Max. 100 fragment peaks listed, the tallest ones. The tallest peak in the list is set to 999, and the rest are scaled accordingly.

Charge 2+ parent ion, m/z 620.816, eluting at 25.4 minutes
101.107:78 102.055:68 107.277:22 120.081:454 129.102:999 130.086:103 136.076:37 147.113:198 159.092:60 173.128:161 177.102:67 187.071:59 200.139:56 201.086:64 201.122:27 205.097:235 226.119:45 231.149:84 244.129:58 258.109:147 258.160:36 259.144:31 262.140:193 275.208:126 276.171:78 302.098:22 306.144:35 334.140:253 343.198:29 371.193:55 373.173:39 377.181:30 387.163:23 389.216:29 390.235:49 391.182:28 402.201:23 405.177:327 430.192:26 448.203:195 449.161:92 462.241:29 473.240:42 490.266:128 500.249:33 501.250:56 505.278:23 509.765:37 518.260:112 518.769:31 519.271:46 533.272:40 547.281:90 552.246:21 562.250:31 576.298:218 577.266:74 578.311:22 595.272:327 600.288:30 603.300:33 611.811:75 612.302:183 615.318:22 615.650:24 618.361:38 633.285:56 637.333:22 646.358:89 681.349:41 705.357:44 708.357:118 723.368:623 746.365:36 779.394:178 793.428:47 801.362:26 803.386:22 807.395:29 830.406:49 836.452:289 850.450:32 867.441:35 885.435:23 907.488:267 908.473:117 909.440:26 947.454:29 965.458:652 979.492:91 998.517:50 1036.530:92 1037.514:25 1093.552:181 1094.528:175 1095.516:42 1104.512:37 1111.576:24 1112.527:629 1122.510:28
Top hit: KFGEAIFGEDK
Certainty: 99%
Competing matches: -
Formula: C57H85N13O18; Monoisotopic mass: 1239.6136 Da; Bond coverage: 9 of 10; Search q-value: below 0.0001; Source protein: Small ribosomal subunit protein uS4 (rpsD, F0RF17); Taxon: Cellulophaga lytica; Observed mass: 1239.617 Da; Residues whose order the peaks leave open: G3-E4
Ions assigned:
  101.107 a1
  102.055 immonium E
  120.081 immonium F
  129.102 y1-H2O
  130.086 y1-NH3
  147.113 y1
  177.102 internal FG-CO
  187.071 internal GE
  201.086 internal EA
  205.097 internal FG
  244.129 y2-H2O
  258.109 internal GEA
  258.160 b2-H2O
  259.144 b2-NH3
  262.140 y2
  276.171 b2
  302.098 internal GED
  334.140 internal FGE
  371.193 internal GEAI
  373.173 y3-H2O
  389.216 internal AIFG
  391.182 y3
  405.177 internal FGEA
  430.192 y4-H2O
  448.203 y4
  505.278 a5
  533.272 b5
  577.266 y5-H2O
  595.272 y5
  611.811 precursor-H2O++
  612.302 precursor-NH3++
  618.361 a6
  646.358 b6
  708.357 y6
  779.394 y7
  793.428 b7
  850.450 b8
  947.454 y9-H2O
  965.458 y9
  979.492 b9
  1112.527 y10

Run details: Organisms in this study: Cellulophaga lytica and Pseudosulfitobacter pseudonitzschiae. Recorded for this sample: material: cells from agar colonies; medium: RMAR agar (1.2% agar). Proteolytic enzyme: trypsin. Instrument: Orbitrap Exploris 480, HCD.